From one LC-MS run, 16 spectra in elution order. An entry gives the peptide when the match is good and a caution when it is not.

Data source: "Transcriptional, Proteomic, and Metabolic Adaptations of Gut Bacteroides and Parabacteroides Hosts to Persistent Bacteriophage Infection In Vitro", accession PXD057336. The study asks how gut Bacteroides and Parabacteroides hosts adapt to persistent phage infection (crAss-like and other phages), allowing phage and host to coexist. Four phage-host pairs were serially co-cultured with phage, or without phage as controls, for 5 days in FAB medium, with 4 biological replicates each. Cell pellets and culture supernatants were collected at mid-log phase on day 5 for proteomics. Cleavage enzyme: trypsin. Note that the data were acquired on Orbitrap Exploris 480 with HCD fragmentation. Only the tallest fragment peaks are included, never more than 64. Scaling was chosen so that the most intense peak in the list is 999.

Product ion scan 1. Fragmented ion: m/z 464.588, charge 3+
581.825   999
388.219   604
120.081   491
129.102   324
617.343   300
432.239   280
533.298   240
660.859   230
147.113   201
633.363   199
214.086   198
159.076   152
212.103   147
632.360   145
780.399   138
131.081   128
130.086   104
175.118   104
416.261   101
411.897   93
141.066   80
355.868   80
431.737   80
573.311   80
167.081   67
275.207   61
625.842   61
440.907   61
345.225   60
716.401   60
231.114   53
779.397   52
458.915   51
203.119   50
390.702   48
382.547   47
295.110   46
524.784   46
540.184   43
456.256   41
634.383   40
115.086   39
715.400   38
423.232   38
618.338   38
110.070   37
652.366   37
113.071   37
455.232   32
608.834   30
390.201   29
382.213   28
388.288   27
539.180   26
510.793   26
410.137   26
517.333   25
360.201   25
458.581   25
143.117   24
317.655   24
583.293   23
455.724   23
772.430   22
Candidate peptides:
1. ASAPHRENLAAVR [very high]
PTMs: none | Elemental formula: C58H98N22O18 | Bonds covered: 8 of 12
Ions assigned: 581.825 -> y10 2+ | 388.219 -> y10 3+ | 617.343 -> y11 2+ | 533.298 -> y9 2+ | 660.859 -> y12 2+ | 159.076 -> b2 | 212.103 -> b3-H2O | 131.081 -> a2 | 175.118 -> y1 | 416.261 -> y4 | 411.897 -> y11 3+ | 141.066 -> b2-H2O | 573.311 -> y10-NH3 2+ | 440.907 -> y12 3+ | 345.225 -> y3 | 458.915 -> prec-NH3 3+ | 524.784 -> y9-NH3 2+ | 456.256 -> y8-NH3 2+ | 110.070 -> Imm-H | 608.834 -> y11-NH3 2+ | 458.581 -> prec-H2O 3+ | 772.430 -> y7

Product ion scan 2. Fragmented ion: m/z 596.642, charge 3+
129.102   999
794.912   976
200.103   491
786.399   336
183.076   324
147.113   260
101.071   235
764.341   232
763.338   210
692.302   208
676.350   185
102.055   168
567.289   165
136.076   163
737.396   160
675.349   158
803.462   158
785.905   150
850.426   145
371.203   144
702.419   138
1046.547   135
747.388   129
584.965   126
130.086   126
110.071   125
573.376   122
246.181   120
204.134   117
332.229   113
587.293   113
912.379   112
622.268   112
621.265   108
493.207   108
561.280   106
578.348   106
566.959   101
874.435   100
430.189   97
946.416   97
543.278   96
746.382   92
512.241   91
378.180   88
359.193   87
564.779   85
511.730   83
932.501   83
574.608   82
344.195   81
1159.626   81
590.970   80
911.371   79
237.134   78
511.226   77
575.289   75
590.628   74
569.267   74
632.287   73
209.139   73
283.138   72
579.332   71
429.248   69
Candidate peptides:
1. AQN[+0.9840]GKEINETELQKGK [high]
PTMs: deamidation on N3 | Elemental formula: C74H126N22O29 | Bonds covered: 11 of 15
Ions assigned: 129.102 -> y1-H2O | 794.912 -> y14 2+ | 200.103 -> b2 | 786.399 -> y14-NH3 2+ | 183.076 -> b2-NH3 | 147.113 -> y1 | 101.071 -> Imm-Q | 102.055 -> Imm-E | 737.396 -> y13 2+ | 803.462 -> y7 | 785.905 -> y14-H2O 2+ | 850.426 -> y15-NH3 2+ | 702.419 -> y6 | 1046.547 -> y9 | 130.086 -> y1-NH3 | 573.376 -> y5 | 204.134 -> y2 | 332.229 -> y3 | 932.501 -> y8 | 1159.626 -> y10 | 590.970 -> prec-NH3 3+

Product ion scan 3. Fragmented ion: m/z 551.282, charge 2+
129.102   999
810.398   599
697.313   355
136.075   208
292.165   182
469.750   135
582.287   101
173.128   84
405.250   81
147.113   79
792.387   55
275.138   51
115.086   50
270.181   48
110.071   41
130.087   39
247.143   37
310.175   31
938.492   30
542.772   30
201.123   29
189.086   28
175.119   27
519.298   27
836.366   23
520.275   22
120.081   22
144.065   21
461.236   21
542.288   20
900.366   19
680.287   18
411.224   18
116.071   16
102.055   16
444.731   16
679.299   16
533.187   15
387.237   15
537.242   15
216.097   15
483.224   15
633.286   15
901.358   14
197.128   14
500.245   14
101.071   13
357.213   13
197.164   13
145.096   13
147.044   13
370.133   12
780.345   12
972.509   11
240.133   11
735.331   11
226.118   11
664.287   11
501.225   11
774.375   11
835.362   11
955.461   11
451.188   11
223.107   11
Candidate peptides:
1. YKIN[+0.9840]GNTYK [very high]
PTMs: deamidation on N4 | Elemental formula: C50H76N12O16 | Bonds covered: 7 of 8
Ions assigned: 129.102 -> y1-H2O | 810.398 -> y7 | 697.313 -> y6 | 136.075 -> Imm-Y | 292.165 -> b2 | 469.750 -> y8 2+ | 582.287 -> y5 | 405.250 -> b3 | 147.113 -> y1 | 792.387 -> b7 | 275.138 -> b2-NH3 | 130.087 -> y1-NH3 | 310.175 -> y2 | 938.492 -> y8 | 542.772 -> prec-NH3 2+ | 520.275 -> b4 | 461.236 -> y8-NH3 2+ | 680.287 -> y6-NH3 | 411.224 -> y3 | 679.299 -> y6-H2O | 387.237 -> b3-H2O | 216.097 -> internal-NT | 357.213 -> internal-KIN[+0.9840] | 774.375 -> b7-H2O

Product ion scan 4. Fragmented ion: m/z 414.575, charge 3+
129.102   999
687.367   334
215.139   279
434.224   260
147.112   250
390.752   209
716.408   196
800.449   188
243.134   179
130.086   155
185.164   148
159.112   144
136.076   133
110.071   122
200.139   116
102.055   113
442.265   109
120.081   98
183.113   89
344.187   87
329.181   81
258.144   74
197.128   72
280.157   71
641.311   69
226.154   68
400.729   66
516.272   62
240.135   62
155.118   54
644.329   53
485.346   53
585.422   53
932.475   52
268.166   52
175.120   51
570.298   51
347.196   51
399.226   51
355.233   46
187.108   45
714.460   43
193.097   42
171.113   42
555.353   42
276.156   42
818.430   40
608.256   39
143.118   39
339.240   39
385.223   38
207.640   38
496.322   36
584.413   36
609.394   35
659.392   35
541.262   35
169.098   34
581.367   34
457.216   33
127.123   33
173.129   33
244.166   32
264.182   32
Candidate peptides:
1. AKEIIAT[-18.0106]VSAEK [high]
PTMs: dehydration on T7 | Elemental formula: C55H96N14O18 | Bonds covered: 8 of 11
Ions assigned: 129.102 -> y1-H2O | 687.367 -> y7 | 434.224 -> y4 | 147.112 -> y1 | 800.449 -> y8 | 130.086 -> y1-NH3 | 200.139 -> b2 | 102.055 -> Imm-E | 442.265 -> b4 | 183.113 -> b2-NH3 | 344.187 -> y7 2+ | 329.181 -> b3 | 258.144 -> y2-H2O | 400.729 -> y8 2+ | 268.166 -> internal-IAT[-18.0106] | 347.196 -> y3 | 555.353 -> b5 | 276.156 -> y2

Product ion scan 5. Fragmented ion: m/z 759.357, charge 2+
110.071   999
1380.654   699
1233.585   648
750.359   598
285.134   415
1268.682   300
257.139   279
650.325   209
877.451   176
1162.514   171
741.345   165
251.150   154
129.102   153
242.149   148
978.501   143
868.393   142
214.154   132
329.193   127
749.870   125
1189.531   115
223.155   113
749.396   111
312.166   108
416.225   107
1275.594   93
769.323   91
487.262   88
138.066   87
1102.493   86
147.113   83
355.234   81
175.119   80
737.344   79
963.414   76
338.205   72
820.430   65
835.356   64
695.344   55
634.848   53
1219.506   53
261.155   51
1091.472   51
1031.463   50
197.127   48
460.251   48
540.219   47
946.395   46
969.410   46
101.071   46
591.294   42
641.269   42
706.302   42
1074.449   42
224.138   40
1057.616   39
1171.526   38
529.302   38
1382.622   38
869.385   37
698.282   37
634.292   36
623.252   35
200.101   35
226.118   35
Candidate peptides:
1. HFDGT[-18.0106]TGAVYASPGR [low]
2. HFD[-18.0106]GTTGAVYASPGR [low]
The fragments leave the site open.
Ions assigned under the best match: 110.071 -> Imm-H | 1380.654 -> y14 | 1233.585 -> y13 | 750.359 -> prec-H2O 2+ | 285.134 -> b2 | 257.139 -> a2 | 650.325 -> y6 | 877.451 -> y9 | 978.501 -> y10 | 868.393 -> b9 | 329.193 -> y3 | 1189.531 -> b12 | 749.396 -> y7 | 312.166 -> y3-NH3 | 416.225 -> y4 | 769.323 -> b8 | 487.262 -> y5 | 1102.493 -> b11 | 175.119 -> y1 | 820.430 -> y8 | 1031.463 -> b10 | 540.219 -> b5 | 641.269 -> b6 | 698.282 -> b7 | 623.252 -> b6-H2O

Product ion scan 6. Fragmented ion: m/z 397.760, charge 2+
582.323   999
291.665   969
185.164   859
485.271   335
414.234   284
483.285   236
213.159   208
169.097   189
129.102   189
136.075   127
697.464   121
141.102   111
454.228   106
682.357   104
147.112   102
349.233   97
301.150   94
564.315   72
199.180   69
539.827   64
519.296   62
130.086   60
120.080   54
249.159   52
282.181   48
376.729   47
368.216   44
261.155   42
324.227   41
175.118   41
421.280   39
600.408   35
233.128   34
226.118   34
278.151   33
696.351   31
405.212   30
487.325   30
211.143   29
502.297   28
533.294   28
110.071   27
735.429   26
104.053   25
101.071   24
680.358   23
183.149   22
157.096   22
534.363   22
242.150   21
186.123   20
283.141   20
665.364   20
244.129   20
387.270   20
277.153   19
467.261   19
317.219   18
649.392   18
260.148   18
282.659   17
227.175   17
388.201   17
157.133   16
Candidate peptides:
1. PPLLINK [high]
PTMs: none | Elemental formula: C38H67N9O9 | Bonds covered: 6 of 6
Ions assigned: 129.102 -> y1-H2O | 697.464 -> y6 | 147.112 -> y1 | 349.233 -> y6 2+ | 130.086 -> y1-NH3 | 261.155 -> y2 | 421.280 -> b4 | 600.408 -> y5 | 487.325 -> y4 | 534.363 -> b5 | 244.129 -> y2-NH3

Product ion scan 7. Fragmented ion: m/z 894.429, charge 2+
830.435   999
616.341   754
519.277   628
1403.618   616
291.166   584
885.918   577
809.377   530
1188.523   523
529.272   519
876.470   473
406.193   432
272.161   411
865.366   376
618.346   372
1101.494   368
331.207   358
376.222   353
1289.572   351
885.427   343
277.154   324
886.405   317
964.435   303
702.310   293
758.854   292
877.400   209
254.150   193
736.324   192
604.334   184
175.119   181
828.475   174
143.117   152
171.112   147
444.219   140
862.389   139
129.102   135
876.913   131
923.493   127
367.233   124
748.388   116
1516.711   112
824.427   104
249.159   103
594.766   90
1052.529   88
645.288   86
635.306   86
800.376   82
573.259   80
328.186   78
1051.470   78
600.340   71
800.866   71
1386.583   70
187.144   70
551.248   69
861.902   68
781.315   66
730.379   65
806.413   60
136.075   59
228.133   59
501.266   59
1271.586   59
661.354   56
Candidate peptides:
1. GITINTSHVEYETAN[-17.0265]R [moderate]
Ions assigned: 1403.618 -> y12 | 885.918 -> prec-NH3 2+ | 809.377 -> y14 2+ | 1188.523 -> y10 | 272.161 -> b3 | 865.366 -> y7 | 1101.494 -> y9 | 1289.572 -> y11 | 885.427 -> prec-H2O 2+ | 964.435 -> y8 | 702.310 -> y12 2+ | 254.150 -> b3-H2O | 736.324 -> y6 | 175.119 -> y1 | 143.117 -> a2 | 171.112 -> b2 | 444.219 -> y4 | 923.493 -> b9 | 367.233 -> b4-H2O | 1516.711 -> b14 | 824.427 -> b8 | 594.766 -> y10 2+ | 1052.529 -> b10 | 645.288 -> y11 2+ | 800.376 -> y14-H2O 2+ | 573.259 -> y5 | 800.866 -> y14-NH3 2+ | 1386.583 -> y12-NH3 | 551.248 -> y9 2+ | 806.413 -> b8-H2O | 136.075 -> Imm-Y | 228.133 -> internal-IN

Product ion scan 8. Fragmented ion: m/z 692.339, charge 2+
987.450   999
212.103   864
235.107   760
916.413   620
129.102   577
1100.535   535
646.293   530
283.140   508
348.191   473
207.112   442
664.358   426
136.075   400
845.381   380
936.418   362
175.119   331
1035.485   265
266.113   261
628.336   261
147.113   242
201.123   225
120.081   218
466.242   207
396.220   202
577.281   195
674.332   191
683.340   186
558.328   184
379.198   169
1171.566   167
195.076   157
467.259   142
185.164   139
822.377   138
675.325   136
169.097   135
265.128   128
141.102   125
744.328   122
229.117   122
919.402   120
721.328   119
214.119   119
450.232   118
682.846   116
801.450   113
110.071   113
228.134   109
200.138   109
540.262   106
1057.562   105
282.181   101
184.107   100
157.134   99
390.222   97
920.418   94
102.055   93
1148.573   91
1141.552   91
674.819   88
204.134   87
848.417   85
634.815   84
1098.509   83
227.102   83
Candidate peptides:
1. NPALAATYDYQR isolated at M+1 [very high]
PTMs: none | Elemental formula: C61H91N17O20 | Bonds covered: 9 of 11
Ions assigned: 987.450 -> y8 | 212.103 -> b2 | 916.413 -> y7 | 1100.535 -> y9 | 283.140 -> b3 | 136.075 -> Imm-Y | 845.381 -> y6 | 175.119 -> y1 | 266.113 -> b3-NH3 | 466.242 -> y3 | 396.220 -> b4 | 577.281 -> y10-H2O 2+ | 379.198 -> b4-NH3 | 1171.566 -> y10 | 195.076 -> b2-NH3 | 467.259 -> b5 | 169.097 -> internal-PA | 265.128 -> b3-H2O | 141.102 -> internal-PA-CO | 744.328 -> y5 | 450.232 -> b5-NH3 | 282.181 -> internal-PAL | 184.107 -> a2 | 634.815 -> y11 2+

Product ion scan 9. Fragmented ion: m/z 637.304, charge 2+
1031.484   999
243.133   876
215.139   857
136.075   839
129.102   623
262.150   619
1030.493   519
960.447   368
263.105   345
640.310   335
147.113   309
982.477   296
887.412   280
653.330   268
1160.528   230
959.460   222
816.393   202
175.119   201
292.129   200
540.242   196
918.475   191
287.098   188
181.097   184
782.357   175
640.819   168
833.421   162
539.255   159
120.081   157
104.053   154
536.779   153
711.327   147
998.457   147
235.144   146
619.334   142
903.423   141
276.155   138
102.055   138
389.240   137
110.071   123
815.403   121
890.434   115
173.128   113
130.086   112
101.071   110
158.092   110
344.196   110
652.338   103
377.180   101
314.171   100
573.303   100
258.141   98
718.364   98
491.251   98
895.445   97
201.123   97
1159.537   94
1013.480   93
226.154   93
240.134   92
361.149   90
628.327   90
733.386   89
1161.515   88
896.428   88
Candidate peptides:
1. IEAGSYIYN[+0.9840]SR [very high]
PTMs: deamidation on N9 | Elemental formula: C56H84N14O20 | Bonds covered: 10 of 10
Ions assigned: 1031.484 -> y9 | 243.133 -> b2 | 215.139 -> a2 | 136.075 -> Imm-Y | 262.150 -> y2 | 960.447 -> y8 | 653.330 -> y5 | 1160.528 -> y10 | 816.393 -> y6 | 175.119 -> y1 | 540.242 -> y4 | 903.423 -> y7 | 102.055 -> Imm-E | 158.092 -> y1-NH3 | 377.180 -> y3 | 314.171 -> b3 | 1013.480 -> y9-H2O

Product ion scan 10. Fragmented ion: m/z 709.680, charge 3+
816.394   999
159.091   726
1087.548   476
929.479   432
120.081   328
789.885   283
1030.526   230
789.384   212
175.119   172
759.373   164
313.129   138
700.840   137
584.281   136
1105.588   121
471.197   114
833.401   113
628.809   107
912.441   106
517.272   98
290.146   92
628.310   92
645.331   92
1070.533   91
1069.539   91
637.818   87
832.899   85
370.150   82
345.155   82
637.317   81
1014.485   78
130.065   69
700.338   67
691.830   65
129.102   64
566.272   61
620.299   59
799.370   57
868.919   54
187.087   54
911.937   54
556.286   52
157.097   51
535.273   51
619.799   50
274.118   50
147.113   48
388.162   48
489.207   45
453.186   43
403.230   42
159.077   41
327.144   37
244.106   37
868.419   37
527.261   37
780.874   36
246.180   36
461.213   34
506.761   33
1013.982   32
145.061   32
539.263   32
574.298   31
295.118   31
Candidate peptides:
1. VGFSASPC[+57.0215]NTPDYVKQEVK isolated at M+1 [very high]
PTMs: carbamidomethylation on C8 | Elemental formula: C93H144N24O31S | Bonds covered: 9 of 18
Ions assigned: 120.081 -> Imm-F | 789.885 -> y13 2+ 13C | 789.384 -> y13 2+ | 1105.588 -> y9 | 833.401 -> y14 2+ 13C | 912.441 -> y16 2+ 13C | 628.310 -> b7-H2O | 832.899 -> y14 2+ | 1014.485 -> y18 2+ 13C | 129.102 -> a2 | 868.919 -> y15 2+ 13C | 911.937 -> y16 2+ | 157.097 -> b2 | 147.113 -> y1 | 868.419 -> y15 2+ | 780.874 -> y13-NH3 2+ | 246.180 -> y2 | 1013.982 -> y18 2+

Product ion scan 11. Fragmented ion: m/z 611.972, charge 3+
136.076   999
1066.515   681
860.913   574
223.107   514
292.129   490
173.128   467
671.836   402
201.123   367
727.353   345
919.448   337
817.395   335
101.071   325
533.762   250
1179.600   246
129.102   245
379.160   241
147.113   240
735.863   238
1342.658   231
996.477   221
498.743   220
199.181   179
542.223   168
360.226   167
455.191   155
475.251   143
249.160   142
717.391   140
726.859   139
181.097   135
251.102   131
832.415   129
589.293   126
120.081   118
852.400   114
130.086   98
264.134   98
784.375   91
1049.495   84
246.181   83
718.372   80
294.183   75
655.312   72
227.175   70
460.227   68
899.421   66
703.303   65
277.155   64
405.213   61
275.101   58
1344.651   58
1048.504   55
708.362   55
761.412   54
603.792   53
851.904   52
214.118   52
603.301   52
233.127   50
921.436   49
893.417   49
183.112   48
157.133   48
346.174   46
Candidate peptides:
1. ISYQYIFSDKNN[+0.9840]NVK [high]
2. ISYQYIFSDKNNN[+0.9840]VK [very low]
The fragments leave the site open.
PTMs: deamidation on N12 | Elemental formula: C83H124N20O27 | Bonds covered: 14 of 14
Ions assigned under the best match: 136.076 -> Imm-Y | 1066.515 -> y9 | 860.913 -> y14 2+ | 223.107 -> internal-SY-CO | 292.129 -> internal-YQ | 173.128 -> a2 | 671.836 -> y11 2+ | 201.123 -> b2 | 727.353 -> y12-NH3 2+ | 919.448 -> y8 | 817.395 -> y13 2+ | 101.071 -> Imm-Q | 533.762 -> y9 2+ | 1179.600 -> y10 | 129.102 -> y1-H2O | 379.160 -> internal-SYQ | 147.113 -> y1 | 735.863 -> y12 2+ | 1342.658 -> y11 | 542.223 -> internal-SYQY | 360.226 -> y3 | 455.191 -> internal-YQY | 475.251 -> y4 | 249.160 -> internal-YI-CO | 717.391 -> y6 | 726.859 -> y12-H2O 2+ | 251.102 -> internal-SY | 832.415 -> y7 | 589.293 -> y5 | 120.081 -> Imm-F | 852.400 -> y14-NH3 2+ | 130.086 -> y1-NH3 | 264.134 -> internal-YQ-CO | 1049.495 -> y9-NH3 | 246.181 -> y2 | 655.312 -> b5 | 460.227 -> y8 2+ | 277.155 -> internal-YI | 405.213 -> internal-QYI | 1048.504 -> y9-H2O | 851.904 -> y14-H2O 2+ | 214.118 -> internal-NV | 183.112 -> b2-H2O | 346.174 -> b3-H2O

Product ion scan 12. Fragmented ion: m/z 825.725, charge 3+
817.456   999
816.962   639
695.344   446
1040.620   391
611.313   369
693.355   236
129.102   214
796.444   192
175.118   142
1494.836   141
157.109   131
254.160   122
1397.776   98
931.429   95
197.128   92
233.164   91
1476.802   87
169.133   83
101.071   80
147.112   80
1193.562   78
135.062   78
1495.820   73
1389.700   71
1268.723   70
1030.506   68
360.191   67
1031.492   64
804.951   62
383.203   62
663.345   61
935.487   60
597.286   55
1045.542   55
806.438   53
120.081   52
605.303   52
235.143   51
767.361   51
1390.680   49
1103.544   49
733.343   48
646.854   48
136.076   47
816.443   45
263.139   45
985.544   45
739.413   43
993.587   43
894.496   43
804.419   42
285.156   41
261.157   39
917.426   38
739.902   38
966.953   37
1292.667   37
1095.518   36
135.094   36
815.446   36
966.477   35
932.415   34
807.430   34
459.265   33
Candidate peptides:
1. GVQQEVIDHSDGC[+57.0215]IEIPQYGTK isolated at M+2 [low]
2. GVQQ[+0.9840]EVIDHSDGC[+57.0215]IEIPQYGTK isolated at M+1 [very low]
The extra dalton could be deamidation or an isotope peak.
Ions assigned under the best match: 693.355 -> y6 | 129.102 -> a2 | 101.071 -> Imm-Q | 147.112 -> y1 | 935.487 -> y8 | 806.438 -> y7 | 136.076 -> Imm-Y | 285.156 -> b3 | 966.477 -> y17 2+

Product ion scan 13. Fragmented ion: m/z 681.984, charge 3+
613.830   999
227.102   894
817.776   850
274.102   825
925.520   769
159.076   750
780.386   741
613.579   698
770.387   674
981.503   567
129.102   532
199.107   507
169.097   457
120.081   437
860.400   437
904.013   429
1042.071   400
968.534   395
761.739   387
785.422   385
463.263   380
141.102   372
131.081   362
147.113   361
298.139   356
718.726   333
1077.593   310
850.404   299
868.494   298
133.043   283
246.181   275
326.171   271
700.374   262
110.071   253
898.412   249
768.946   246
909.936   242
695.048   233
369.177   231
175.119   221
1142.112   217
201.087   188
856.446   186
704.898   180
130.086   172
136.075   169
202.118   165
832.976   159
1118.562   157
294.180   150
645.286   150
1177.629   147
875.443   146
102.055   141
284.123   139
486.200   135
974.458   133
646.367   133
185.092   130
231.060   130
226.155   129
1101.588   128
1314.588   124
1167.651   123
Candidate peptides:
1. DDIC[+57.0215]PGEDKELYNTVFK isolated at M+1 [high]
PTMs: carbamidomethylation on C4 | Elemental formula: C89H135N21O32S | Bonds covered: 5 of 16
Ions assigned: 770.387 -> y13 2+ | 129.102 -> y1-H2O | 120.081 -> Imm-F | 147.113 -> y1 | 850.404 -> y14 2+ | 133.043 -> Imm-C(cam) | 130.086 -> y1-NH3 | 136.075 -> Imm-Y | 294.180 -> y2 | 102.055 -> Imm-E | 231.060 -> b2

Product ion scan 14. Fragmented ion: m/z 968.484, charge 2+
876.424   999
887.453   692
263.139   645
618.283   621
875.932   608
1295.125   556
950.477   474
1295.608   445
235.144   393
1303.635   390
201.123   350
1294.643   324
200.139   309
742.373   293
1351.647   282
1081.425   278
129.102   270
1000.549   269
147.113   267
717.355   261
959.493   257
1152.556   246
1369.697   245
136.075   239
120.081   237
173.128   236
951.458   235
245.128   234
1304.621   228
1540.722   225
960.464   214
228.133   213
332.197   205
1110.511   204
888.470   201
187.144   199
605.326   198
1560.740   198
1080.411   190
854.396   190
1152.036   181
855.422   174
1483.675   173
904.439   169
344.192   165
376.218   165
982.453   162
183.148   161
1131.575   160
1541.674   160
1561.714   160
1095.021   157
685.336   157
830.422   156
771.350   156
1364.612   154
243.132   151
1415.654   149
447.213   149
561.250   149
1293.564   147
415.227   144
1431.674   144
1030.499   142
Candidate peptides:
1. YVIEQGDMLGLVGNN[+0.9840]GAGK [high]
PTMs: deamidation on N15 | Elemental formula: C83H134N22O29S | Bonds covered: 13 of 18
Ions assigned: 887.453 -> y10 | 263.139 -> b2 | 618.283 -> y7 | 235.144 -> a2 | 1303.635 -> y14 | 129.102 -> y1-H2O | 1000.549 -> y11 | 147.113 -> y1 | 717.355 -> y8 | 136.075 -> Imm-Y | 245.128 -> b2-H2O | 332.197 -> y4 | 1560.740 -> y16 | 376.218 -> b3 | 1131.575 -> y12 | 830.422 -> y9 | 447.213 -> y5 | 1431.674 -> y15

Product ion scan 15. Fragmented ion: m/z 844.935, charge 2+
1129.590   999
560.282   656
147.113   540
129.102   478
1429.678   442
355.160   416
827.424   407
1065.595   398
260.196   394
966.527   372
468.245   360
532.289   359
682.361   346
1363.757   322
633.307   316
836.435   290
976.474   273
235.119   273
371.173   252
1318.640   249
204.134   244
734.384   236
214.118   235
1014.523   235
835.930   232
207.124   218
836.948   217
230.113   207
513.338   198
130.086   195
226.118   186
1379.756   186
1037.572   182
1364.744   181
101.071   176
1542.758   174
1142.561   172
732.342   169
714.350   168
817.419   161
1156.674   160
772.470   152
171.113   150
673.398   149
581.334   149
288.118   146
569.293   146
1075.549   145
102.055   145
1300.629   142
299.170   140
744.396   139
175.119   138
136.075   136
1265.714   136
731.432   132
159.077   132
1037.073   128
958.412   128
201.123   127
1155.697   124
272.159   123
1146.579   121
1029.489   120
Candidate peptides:
1. Q[-17.0265]LTPHPWDALSAELK [moderate]
Ions assigned: 1129.590 -> y10 | 560.282 -> b5 | 147.113 -> y1 | 129.102 -> y1-H2O | 1429.678 -> b13 | 260.196 -> y2 | 532.289 -> a5 | 682.361 -> y12 2+ | 836.435 -> prec-H2O 2+ 13C | 1014.523 -> y9-H2O | 835.930 -> prec-H2O 2+ | 130.086 -> y1-NH3 | 1542.758 -> b14 | 1142.561 -> b10 | 288.118 -> internal-SAE | 102.055 -> Imm-E | 1300.629 -> b12 | 731.432 -> y7 | 272.159 -> internal-ALS | 1029.489 -> b9

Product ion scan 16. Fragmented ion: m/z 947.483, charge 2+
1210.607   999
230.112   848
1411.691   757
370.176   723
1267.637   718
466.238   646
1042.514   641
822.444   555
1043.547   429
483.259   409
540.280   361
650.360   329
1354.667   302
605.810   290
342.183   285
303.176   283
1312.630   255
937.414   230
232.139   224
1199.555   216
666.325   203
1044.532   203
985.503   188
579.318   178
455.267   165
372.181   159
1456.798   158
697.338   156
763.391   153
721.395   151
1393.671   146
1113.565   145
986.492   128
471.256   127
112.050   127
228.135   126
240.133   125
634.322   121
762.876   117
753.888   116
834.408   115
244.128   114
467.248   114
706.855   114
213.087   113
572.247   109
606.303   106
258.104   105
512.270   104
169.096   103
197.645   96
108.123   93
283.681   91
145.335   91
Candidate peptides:
1. C[+39.9949]LIIGSGPAGYTAAIYAGR [moderate]
Ions assigned: 1210.607 -> y12 | 1411.691 -> y15 | 370.176 -> b3 | 1267.637 -> y13 | 466.238 -> y4 | 1042.514 -> y10 | 822.444 -> y8 | 483.259 -> b4 | 540.280 -> b5 | 650.360 -> y6 | 1354.667 -> y14 | 605.810 -> y12 2+ | 342.183 -> a3 | 303.176 -> y3 | 232.139 -> y2 | 666.325 -> b7-H2O | 985.503 -> y9 | 579.318 -> y5 | 455.267 -> a4 | 697.338 -> y15-H2O 2+ | 721.395 -> y7 | 1393.671 -> y15-H2O | 1113.565 -> y11 | 634.322 -> y13 2+ | 753.888 -> y16-H2O 2+ | 834.408 -> b9-H2O | 244.128 -> internal-TAA | 169.096 -> internal-PA